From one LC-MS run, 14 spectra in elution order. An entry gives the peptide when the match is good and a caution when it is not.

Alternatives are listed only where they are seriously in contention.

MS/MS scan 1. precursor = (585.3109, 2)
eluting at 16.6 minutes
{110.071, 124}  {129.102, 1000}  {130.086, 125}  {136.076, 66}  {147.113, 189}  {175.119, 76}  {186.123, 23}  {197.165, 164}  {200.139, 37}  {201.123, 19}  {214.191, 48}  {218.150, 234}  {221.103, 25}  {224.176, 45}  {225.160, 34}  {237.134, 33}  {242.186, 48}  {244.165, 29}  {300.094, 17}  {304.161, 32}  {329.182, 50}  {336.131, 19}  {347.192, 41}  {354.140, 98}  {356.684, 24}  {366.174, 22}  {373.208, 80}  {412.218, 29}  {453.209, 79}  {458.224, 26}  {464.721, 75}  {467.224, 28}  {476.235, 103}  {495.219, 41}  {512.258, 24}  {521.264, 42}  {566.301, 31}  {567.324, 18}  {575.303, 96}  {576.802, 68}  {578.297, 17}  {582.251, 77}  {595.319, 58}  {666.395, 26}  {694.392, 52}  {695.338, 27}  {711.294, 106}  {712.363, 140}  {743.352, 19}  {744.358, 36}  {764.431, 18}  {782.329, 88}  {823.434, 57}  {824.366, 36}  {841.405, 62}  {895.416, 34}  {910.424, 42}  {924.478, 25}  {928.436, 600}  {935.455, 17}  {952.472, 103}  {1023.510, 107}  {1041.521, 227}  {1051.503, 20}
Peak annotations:
  110.071 Imm-H
  129.102 y1-H2O
  130.086 y1-NH3
  147.113 y1
  200.139 y2-H2O
  201.123 y2-NH3
  214.191 a2
  218.150 y2
  224.176 b2-H2O
  225.160 b2-NH3
  237.134 HV internal
  242.186 b2
  329.182 y3-H2O
  336.131 SEH-H2O internal
  347.192 y3
  354.140 SEH internal
  356.684 y6^2+
  366.174 EHV internal
  412.218 b7^2+
  453.209 SEHV internal
  458.224 y4-H2O
  464.721 y8^2+
  467.224 ISEH internal
  476.235 y4
  495.219 EHVE internal
  512.258 b9^2+
  521.264 y9^2+
  567.324 a5
  575.303 y5
  576.802 precursor-NH3^2+
  578.297 b5-NH3
  595.319 b5
  666.395 a6
  694.392 b6
  695.338 y6-NH3
  712.363 y6
  823.434 b7
  841.405 y7
  910.424 y8-H2O
  924.478 a8
  928.436 y8
  952.472 b8
  1023.510 b9
  1041.521 y9
Top hit: KISEHVEEAK
Est. probability: 0.99
Other candidates: n/a
Theoretical neutral mass: 1168.6088 Da; Intensity explained: 81%; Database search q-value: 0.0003; Protein match: Syntaxin-3 (STX3, A0AAA9TUV7); Location: 48-57; Neutral mass: 1168.607 Da; Peptide ends: one end was not made by the enzyme

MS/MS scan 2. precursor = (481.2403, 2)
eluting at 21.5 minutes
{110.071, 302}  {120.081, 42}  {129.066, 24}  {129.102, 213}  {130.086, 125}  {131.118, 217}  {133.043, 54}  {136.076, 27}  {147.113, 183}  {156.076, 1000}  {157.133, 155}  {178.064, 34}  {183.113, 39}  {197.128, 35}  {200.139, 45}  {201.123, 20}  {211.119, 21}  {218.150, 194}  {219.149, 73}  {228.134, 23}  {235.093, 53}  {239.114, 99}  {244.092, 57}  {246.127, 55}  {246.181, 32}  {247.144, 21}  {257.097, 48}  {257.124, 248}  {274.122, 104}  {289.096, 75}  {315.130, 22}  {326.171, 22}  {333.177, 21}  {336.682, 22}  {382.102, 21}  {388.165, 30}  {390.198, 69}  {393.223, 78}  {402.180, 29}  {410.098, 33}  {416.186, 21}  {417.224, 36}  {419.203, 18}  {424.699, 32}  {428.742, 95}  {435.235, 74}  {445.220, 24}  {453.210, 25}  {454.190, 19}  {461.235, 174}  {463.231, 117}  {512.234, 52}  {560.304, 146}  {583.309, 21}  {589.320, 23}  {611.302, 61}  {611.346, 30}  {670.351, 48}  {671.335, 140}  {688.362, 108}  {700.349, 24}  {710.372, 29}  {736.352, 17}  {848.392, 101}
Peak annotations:
  129.102 y1-H2O
  130.086 y1-NH3
  133.043 Imm-C(cam)
  147.113 y1
  200.139 y2-H2O
  201.123 y2-NH3
  218.150 y2
  228.134 VAG internal
  244.092 AGD internal
  246.127 a2
  274.122 b2
  315.130 AGDA internal
  333.177 y3
  388.165 C[Carbamidomethyl]QV internal
  390.198 y4
  402.180 b3
  416.186 y8-NH3^2+
  424.699 y8^2+
  461.235 y5
  560.304 y6
  611.302 b6-H2O
  670.351 y7-H2O
  671.335 y7-NH3
  688.362 y7
  848.392 y8
Top hit: LC[Carbamidomethyl]QVAGDAK
Est. probability: 0.99
Other candidates: n/a
Theoretical neutral mass: 960.4699 Da; Intensity explained: 38%; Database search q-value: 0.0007; Protein match: Neural cell adhesion molecule 1 (NCAM1, P31836); Location: 40-48; Neutral mass: 960.466 Da; Peptide ends: one end was not made by the enzyme

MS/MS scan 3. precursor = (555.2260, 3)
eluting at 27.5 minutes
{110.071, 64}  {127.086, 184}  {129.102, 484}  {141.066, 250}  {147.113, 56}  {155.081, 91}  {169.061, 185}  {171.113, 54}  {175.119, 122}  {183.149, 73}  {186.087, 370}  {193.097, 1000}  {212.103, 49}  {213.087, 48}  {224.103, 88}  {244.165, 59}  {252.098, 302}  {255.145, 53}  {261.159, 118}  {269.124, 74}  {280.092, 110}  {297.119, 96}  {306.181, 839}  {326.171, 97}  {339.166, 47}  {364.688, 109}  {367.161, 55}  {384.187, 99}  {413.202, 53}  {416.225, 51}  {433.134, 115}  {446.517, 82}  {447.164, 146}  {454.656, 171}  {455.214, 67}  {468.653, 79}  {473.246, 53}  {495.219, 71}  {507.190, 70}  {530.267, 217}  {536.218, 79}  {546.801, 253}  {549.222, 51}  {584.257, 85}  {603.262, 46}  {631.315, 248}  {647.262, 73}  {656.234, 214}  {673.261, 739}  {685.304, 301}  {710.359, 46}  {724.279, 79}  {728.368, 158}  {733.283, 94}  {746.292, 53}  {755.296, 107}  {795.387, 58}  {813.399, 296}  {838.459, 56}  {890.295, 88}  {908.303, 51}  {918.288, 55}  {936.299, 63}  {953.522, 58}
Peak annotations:
  127.086 a2
  155.081 b2
  175.119 y1
  212.103 b3
  364.688 y8^2+
  416.225 y4
  473.246 y5
  530.267 y6
  536.218 y18^3+
  549.222 precursor-H2O^3+
  631.315 y7
  710.359 y8-H2O
  728.368 y8
  746.292 y17-H2O^2+
  755.296 y17^2+
  908.303 a11
  918.288 b11-H2O
  936.299 b11
Top hit: GPGDGAEEGGAPTGGPGSR + a calcium ion in place of two protons (+37.947 Da) (site open)
Est. probability: 0.40
Other candidates: n/a
Neutral mass: 1662.656 Da

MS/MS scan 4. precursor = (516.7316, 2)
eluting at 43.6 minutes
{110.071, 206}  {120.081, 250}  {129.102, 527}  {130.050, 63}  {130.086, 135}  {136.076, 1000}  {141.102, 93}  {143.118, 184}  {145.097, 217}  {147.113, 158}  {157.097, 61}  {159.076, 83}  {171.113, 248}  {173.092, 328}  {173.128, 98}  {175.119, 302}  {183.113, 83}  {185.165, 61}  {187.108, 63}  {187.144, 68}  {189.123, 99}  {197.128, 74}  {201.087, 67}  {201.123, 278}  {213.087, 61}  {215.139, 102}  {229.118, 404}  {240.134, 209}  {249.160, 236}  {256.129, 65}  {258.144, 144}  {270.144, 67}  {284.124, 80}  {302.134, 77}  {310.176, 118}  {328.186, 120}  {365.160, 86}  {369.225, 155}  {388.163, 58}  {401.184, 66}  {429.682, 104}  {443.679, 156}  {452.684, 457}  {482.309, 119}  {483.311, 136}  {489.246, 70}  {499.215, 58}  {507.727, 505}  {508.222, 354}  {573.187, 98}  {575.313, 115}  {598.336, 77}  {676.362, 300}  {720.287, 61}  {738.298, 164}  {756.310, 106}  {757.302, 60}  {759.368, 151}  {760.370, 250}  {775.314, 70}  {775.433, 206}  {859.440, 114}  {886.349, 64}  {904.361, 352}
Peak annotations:
  129.102 y1-H2O
  130.086 y1-NH3
  136.076 Imm-Y
  147.113 y1
  249.160 a2
  258.144 y2-H2O
  507.727 precursor-H2O^2+
  508.222 precursor-NH3^2+
  573.187 b4
  738.298 y6-H2O
  756.310 y6
  757.302 b6
  886.349 b7
Top hit: YIEEAIEK + a calcium ion in place of two protons (+37.947 Da) (site open)
Est. probability: 0.55
Other candidates: n/a
Neutral mass: 1031.449 Da

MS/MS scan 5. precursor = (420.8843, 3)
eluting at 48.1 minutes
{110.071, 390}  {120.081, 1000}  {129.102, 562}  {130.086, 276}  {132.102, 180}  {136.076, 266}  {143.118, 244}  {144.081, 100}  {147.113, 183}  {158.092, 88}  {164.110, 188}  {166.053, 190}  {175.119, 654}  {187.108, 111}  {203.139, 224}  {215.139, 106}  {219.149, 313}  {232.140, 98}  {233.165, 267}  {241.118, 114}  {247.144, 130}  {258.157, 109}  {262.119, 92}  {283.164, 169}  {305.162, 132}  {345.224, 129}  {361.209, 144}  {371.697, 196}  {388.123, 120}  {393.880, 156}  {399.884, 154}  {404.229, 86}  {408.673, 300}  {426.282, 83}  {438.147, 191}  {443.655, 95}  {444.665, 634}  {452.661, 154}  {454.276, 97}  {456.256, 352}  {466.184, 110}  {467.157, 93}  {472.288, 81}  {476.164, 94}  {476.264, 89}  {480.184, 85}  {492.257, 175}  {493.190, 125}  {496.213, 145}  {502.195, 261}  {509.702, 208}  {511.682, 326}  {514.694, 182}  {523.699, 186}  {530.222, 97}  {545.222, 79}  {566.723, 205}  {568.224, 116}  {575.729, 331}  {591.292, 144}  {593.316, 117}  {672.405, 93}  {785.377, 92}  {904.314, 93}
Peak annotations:
  158.092 y1-NH3
  175.119 y1
  232.140 y2
  258.157 b2
  345.224 y3
  426.282 a4
  454.276 b4
  476.264 y4
  591.292 y5
  785.377 b7
Top hit: RTPVSEDMLGR
Est. probability: 0.90
Other candidates: n/a
Theoretical neutral mass: 1259.6292 Da; Intensity explained: 13%; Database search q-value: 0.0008; Neutral mass: 1259.631 Da; Peptide ends: one end was not made by the enzyme

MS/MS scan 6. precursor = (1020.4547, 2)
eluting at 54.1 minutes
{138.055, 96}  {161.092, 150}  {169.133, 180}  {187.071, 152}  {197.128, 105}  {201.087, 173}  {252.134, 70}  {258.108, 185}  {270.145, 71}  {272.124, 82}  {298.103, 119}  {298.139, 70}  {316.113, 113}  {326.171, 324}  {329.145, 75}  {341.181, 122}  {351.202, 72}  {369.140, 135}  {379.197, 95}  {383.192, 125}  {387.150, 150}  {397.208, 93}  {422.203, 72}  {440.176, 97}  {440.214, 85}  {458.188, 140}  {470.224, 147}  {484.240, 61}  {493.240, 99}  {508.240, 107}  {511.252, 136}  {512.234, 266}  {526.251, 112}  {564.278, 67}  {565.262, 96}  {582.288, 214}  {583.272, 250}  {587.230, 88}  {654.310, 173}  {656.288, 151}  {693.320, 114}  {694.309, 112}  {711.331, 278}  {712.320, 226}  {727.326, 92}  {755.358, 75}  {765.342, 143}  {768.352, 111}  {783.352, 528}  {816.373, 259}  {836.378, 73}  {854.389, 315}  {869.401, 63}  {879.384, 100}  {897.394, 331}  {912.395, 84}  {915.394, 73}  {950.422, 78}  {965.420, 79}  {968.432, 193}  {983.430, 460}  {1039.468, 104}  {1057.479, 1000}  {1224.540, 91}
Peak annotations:
  161.092 y2
  169.133 PV-CO internal
  187.071 EG internal
  197.128 PV internal
  201.087 b2
  258.108 GEA internal
  270.145 a3
  272.124 y3-H2O
  298.103 EGE-H2O internal
  298.139 b3
  316.113 EGE internal
  326.171 PVE internal
  329.145 y4-H2O
  341.181 PTAA internal
  379.197 b4-H2O
  383.192 PVEG internal
  387.150 EGEA internal
  397.208 b4
  440.214 PGSPT internal
  458.188 y5-H2O
  470.224 PTAAE internal
  508.240 b5-H2O
  511.252 PGSPTA internal
  512.234 PVEGE internal
  526.251 b5
  565.262 b6-H2O
  583.272 b6
  694.309 b7-H2O
  712.320 b7
  755.358 a8
  765.342 b8-H2O
  783.352 b8
  816.373 y9
  836.378 b9-H2O
  854.389 b9
  965.420 b10-H2O
  983.430 b10
  1039.468 y12-H2O
  1057.479 y12
  1224.540 b13
Top hit: EAPVEGEAAEPGSPTAAEGEAA
Est. probability: 0.99
Other candidates: n/a
Theoretical neutral mass: 2038.8967 Da; Intensity explained: 71%; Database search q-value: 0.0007; Protein match: Myristoylated alanine-rich C-kinase substrate (MARCKS, P12624); Location: 105-126; Neutral mass: 2038.895 Da; Peptide ends: one end was not made by the enzyme

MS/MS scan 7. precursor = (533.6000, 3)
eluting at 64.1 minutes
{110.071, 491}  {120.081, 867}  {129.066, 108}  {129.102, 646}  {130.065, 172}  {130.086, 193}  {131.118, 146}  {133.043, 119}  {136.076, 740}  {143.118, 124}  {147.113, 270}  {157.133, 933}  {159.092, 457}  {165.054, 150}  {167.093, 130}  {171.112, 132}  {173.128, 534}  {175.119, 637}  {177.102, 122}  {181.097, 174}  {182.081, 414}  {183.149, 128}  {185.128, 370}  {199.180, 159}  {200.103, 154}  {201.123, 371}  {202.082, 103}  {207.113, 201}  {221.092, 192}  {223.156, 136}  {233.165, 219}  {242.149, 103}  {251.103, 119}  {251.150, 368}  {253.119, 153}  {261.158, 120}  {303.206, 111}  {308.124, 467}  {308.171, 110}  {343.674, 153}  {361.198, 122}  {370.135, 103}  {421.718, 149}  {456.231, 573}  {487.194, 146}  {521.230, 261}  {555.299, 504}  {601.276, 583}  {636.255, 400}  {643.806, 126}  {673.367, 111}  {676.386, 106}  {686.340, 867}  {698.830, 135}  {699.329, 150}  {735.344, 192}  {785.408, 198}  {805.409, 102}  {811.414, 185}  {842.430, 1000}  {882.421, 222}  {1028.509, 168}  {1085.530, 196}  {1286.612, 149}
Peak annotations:
  110.071 Imm-H
  157.133 a2
  159.092 Imm-W
  175.119 y1
  185.128 b2
  200.103 AQ internal
  202.082 SN internal
  343.674 y5^2+
  421.718 y7^2+
  456.231 y3
  555.299 y4
  643.806 y11^2+
  686.340 y5
  698.830 y12-H2O^2+
  699.329 y12-NH3^2+
  785.408 y6
  842.430 y7
  1028.509 y8
  1085.530 y9
  1286.612 y11
Top hit: LAQSNGWGVMVSH[Carbamidomethyl]R
Est. probability: 0.75
Other candidates: n/a
Neutral mass: 1597.778 Da

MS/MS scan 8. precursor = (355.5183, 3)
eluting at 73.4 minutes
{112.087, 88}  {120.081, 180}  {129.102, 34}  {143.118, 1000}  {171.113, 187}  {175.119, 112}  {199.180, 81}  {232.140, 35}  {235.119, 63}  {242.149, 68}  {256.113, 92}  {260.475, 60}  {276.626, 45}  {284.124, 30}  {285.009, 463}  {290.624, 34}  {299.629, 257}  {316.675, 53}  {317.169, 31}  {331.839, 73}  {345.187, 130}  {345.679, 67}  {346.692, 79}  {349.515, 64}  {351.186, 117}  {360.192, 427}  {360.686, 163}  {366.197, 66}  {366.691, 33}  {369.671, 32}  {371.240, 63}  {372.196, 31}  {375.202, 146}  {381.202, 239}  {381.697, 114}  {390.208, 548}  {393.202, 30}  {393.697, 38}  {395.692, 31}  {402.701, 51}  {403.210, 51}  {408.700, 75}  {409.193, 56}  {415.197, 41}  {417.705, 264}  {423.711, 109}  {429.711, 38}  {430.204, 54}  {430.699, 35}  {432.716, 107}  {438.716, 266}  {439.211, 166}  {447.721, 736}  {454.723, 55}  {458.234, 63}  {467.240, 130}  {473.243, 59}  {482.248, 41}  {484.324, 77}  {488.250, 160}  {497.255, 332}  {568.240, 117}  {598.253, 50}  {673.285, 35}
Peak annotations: none
Top hit: no reliable match
Neutral mass: 1063.533 Da

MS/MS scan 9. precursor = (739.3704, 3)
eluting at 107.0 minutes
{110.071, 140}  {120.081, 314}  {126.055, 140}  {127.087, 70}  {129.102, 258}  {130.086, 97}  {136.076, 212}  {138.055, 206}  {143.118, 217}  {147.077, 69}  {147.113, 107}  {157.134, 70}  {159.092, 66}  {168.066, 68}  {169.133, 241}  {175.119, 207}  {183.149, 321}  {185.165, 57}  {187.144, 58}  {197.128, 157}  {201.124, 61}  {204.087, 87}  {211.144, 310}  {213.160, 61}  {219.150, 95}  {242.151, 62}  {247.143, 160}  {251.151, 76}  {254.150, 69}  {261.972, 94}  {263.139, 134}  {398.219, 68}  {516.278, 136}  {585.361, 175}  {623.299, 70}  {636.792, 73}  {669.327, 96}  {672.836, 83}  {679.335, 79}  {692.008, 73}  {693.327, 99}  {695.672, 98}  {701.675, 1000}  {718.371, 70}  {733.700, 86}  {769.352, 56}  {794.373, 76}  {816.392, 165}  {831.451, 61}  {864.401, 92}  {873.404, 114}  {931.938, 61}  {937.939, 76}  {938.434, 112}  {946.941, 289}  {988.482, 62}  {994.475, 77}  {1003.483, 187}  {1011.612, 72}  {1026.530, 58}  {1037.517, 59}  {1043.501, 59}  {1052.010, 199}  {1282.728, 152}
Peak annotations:
  110.071 Imm-H
  120.081 Imm-F
  175.119 y1
  183.149 a2
  211.144 b2
  242.151 AGL internal
  516.278 PIFSA internal
  669.327 y18^3+
  693.327 b13^2+
  701.675 y19^3+
  718.371 y6
  733.700 precursor-NH3^3+
  794.373 y14^2+
  831.451 y7
  864.401 y16-H2O^2+
  873.404 y16^2+
  937.939 y17-H2O^2+
  938.434 y17-NH3^2+
  946.941 y17^2+
  994.475 y18-H2O^2+
  1003.483 y18^2+
  1043.501 y19-NH3^2+
  1052.010 y19^2+
Top hit: IPIFSAAGLPHNEIAAQIC[Carbamidomethyl]R + a calcium ion in place of two protons (+37.947 Da) (site open)
Est. probability: 0.40
Other candidates: n/a
Neutral mass: 2215.089 Da

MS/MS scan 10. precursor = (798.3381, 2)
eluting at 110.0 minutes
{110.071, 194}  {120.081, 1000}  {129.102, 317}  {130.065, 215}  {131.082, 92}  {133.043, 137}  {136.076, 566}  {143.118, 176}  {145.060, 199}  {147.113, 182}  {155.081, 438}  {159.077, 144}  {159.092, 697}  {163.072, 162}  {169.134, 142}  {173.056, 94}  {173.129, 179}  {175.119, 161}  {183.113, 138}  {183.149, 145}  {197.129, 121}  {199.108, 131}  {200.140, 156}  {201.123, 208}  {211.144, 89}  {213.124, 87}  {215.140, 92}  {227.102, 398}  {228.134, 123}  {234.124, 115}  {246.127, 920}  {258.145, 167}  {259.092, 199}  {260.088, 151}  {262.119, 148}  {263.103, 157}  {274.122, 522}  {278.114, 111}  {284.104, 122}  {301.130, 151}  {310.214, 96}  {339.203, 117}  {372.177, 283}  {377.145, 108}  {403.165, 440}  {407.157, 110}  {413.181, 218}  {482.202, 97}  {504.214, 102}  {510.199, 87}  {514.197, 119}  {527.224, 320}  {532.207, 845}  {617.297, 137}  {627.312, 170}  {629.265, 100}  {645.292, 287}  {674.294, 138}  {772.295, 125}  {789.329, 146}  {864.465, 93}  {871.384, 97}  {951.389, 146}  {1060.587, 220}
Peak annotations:
  120.081 Imm-F
  133.043 a1
  145.060 y2-H2O
  159.092 Imm-W
  163.072 y2
  173.056 DG internal
  183.149 LP-CO internal
  199.108 PE-CO internal
  211.144 LP internal
  227.102 PE internal
  234.124 NF-CO internal
  246.127 a2
  259.092 EE internal
  260.088 y3-H2O
  262.119 NF internal
  263.103 FD internal
  274.122 b2
  301.130 WN internal
  372.177 IEE internal
  377.145 NFD internal
  403.165 b3
  407.157 y4-H2O
  413.181 PEW internal
  504.214 a4
  514.197 b4-H2O
  527.224 PEWN internal
  532.207 b4
  617.297 a5
  645.292 b5
  674.294 PEWNF internal
  789.329 precursor-H2O^2+
  871.384 b7
  951.389 y8
Top hit: C[Carbamidomethyl]IEELPEWNFDGS
Est. probability: 0.99
Other candidates: n/a
Theoretical neutral mass: 1594.6610 Da; Intensity explained: 63%; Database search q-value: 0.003; Neutral mass: 1594.662 Da; Peptide ends: one end was not made by the enzyme

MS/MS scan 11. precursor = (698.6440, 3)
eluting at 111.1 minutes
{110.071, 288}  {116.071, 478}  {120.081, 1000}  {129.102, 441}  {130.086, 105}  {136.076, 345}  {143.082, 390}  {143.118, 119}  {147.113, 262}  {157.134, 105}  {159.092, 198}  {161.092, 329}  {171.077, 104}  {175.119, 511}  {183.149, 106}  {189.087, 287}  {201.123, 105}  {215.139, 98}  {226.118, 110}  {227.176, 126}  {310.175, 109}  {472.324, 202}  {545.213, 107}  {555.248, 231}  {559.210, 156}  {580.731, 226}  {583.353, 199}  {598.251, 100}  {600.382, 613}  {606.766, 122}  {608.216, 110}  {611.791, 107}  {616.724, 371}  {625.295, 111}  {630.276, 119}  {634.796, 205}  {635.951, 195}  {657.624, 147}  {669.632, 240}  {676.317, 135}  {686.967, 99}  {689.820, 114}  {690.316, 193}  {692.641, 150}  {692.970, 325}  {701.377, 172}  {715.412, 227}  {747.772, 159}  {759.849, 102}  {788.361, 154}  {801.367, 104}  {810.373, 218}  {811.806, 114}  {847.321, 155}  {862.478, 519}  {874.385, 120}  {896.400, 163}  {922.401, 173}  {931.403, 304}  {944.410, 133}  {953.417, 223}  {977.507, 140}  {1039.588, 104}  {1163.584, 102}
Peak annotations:
  120.081 Imm-F
  161.092 a2
  171.077 b2-H2O
  175.119 y1
  189.087 b2
  227.176 LL internal
  472.324 y4
  583.353 y5-NH3
  600.382 y5
  635.951 y17^3+
  669.632 y18^3+
  692.641 precursor-H2O^3+
  692.970 precursor-NH3^3+
  715.412 y6
  759.849 y13^2+
  801.367 y14-H2O^2+
  810.373 y14^2+
  862.478 y7
  896.400 y16^2+
  944.410 y17-H2O^2+
  953.417 y17^2+
  977.507 y8
Top hit: STNGDTFLGGEDFDQALLR with a potassium ion in place of a proton (+37.956 Da); the site is not settled
Est. probability: 0.90
Other candidates: n/a
Protein match: Stress-70 protein, mitochondrial (HSPA9, Q3ZCH0); Location: 266-284; Neutral mass: 2092.910 Da

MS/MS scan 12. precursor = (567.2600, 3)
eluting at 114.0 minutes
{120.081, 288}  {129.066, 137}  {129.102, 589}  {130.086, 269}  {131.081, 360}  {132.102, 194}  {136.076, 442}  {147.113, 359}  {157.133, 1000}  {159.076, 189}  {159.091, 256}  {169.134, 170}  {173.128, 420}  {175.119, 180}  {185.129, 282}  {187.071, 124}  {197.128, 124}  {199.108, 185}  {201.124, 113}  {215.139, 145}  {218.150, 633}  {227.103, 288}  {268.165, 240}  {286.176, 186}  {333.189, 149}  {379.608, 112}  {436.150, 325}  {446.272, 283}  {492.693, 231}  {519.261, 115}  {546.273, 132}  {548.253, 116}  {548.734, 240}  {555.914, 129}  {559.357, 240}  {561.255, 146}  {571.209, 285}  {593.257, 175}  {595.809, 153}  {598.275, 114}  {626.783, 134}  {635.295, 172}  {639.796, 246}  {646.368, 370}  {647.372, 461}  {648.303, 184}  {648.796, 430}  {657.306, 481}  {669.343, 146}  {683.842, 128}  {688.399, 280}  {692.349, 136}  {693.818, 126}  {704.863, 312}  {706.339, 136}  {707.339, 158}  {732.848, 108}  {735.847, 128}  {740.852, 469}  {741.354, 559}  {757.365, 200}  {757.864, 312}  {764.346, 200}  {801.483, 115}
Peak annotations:
  129.066 b2
  175.119 y1
  333.189 y3
  446.272 y4
  548.253 y15^3+
  559.357 y5
  561.255 precursor-H2O^3+
  688.399 y6
  801.483 y7
Top hit: GAGTDEGC[Carbamidomethyl]LIEILASR with a potassium ion in place of a proton (+37.956 Da); the site is not settled
Est. probability: 0.40
Other candidates: n/a
Neutral mass: 1698.758 Da

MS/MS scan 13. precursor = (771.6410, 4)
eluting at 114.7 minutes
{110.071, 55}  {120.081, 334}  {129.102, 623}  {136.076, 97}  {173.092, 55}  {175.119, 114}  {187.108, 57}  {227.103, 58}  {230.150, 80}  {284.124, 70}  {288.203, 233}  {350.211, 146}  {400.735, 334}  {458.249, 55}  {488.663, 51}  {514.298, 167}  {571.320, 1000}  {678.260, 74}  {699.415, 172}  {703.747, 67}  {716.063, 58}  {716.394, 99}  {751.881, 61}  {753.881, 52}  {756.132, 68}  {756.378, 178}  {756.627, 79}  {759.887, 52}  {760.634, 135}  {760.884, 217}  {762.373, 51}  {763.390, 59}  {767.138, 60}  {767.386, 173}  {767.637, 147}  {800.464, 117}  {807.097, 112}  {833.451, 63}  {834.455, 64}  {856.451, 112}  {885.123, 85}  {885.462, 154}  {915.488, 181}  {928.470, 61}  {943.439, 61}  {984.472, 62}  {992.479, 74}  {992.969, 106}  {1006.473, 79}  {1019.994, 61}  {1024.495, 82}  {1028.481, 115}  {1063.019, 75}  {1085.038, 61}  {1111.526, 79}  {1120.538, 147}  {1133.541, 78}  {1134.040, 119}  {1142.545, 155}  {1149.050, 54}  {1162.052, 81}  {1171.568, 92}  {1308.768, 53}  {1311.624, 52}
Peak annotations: none
Top hit: unknown
Neutral mass: 3082.535 Da

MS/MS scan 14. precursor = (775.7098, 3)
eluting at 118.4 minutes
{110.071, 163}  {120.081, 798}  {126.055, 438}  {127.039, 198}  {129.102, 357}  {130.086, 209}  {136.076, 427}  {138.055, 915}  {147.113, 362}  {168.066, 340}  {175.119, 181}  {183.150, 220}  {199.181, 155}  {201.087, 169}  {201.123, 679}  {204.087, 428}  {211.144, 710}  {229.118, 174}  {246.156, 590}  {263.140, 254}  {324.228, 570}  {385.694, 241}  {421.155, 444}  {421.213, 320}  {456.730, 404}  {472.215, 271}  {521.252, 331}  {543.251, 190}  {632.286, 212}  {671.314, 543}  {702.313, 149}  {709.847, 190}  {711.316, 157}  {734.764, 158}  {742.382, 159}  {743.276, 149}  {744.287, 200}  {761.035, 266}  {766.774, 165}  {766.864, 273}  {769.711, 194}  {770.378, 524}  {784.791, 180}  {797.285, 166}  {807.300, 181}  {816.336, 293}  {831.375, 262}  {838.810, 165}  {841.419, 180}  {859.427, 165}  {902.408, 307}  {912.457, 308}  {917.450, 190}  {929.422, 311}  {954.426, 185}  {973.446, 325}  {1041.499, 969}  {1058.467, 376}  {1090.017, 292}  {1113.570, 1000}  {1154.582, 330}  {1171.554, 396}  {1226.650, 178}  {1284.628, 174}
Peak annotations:
  129.102 y1-H2O
  130.086 y1-NH3
  147.113 y1
  385.694 b7^2+
  421.213 b8^2+
  456.730 b9^2+
  472.215 b4
  521.252 b10^2+
  543.251 b5
  671.314 b6
  742.382 a7
  769.711 precursor-H2O^3+
  770.378 b7
  816.336 y8
  841.419 b8
  859.427 b16^2+
  912.457 b9
  929.422 y9
  1041.499 b10
  1058.467 y10
  1090.017 b21^2+
  1154.582 b11
  1171.554 y11
  1284.628 y12
Top hit: AREDAQVAAEILEIADTTSGDK with a sodium ion in place of a proton (+21.982 Da) (unlocalised)
Est. probability: 0.90
Other candidates: n/a
Protein match: Annexin A6 (ANXA6, P79134); Location: 519-540; Neutral mass: 2324.108 Da

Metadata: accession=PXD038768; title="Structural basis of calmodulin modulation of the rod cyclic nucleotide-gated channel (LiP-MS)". Taxonomy: Bos taurus. Recorded for this sample: material: rod outer segment membranes. The digestion used trypsin. Instrument: Orbitrap Exploris 480 (fragmentation by HCD).